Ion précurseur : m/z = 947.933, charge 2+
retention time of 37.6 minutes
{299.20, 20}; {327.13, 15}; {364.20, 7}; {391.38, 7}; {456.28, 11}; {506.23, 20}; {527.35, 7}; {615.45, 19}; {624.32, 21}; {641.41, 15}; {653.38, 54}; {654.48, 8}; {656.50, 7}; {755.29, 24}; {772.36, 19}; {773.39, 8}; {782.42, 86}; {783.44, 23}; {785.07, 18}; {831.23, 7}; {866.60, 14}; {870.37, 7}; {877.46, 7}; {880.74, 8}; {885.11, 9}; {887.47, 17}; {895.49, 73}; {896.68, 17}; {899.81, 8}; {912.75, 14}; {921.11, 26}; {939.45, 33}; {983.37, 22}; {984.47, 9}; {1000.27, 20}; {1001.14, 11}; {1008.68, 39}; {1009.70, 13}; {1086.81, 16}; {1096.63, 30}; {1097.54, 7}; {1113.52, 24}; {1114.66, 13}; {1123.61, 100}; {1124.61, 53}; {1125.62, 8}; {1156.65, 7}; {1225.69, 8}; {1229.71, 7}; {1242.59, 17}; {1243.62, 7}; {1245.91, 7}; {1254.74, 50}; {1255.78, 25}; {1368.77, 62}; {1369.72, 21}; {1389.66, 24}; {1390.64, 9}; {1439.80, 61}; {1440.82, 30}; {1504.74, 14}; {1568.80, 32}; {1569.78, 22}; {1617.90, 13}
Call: YYEANMDLLEFDIMK
Reliability: very strong, 99%
PTMs: none | Molecular formula: C86H127N17O27S2 | Matched intensity: 82% | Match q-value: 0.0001 | Organism: Eubacterium limosum | Measured neutral mass: 1893.851 Da
Peak identities: a2 299.20, b2 327.13, y3 391.38, b3 456.28, y4 506.23, b4 527.35, b5-NH3 624.32, b5 641.41, y5 653.38, y5 M+1 654.48, b6-NH3 755.29, b6 772.36, b6 M+1 773.39, y6 782.42, y6 M+1 783.44, y13^2+ 785.07, y14^2+ 866.60, b7-NH3 870.37, y7-H2O 877.46, b7 887.47, y7 895.49, y7 M+1 896.68, b8-NH3 983.37, b8-NH3 M+1 984.47, y8 1008.68, y8 M+1 1009.70, b9 1113.52, b9 M+1 1114.66, y9 1123.61, y9 M+1 1124.61, b10 1242.59, b10 M+1 1243.62, y10 1254.74, y10 M+1 1255.78, y11 1368.77, y11 M+1 1369.72, b11 1389.66, b11 M+1 1390.64, y12 1439.80, y12 M+1 1440.82, b12 1504.74, y13 1568.80, y13 M+1 1569.78, b13 1617.90

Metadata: Sample source (organism): Eubacterium limosum. The sample: strain: ATCC 8486; genome: CP019962.1; material: cells; treatment: gamma-butyrobetaine as growth substrate; dose: 50 mM; medium: defined anaerobic low salt medium. Proteins were digested with trypsin. Mass spectrometer: Orbitrap Fusion. Fragment masses are of low resolution, good to about 0.5 m/z.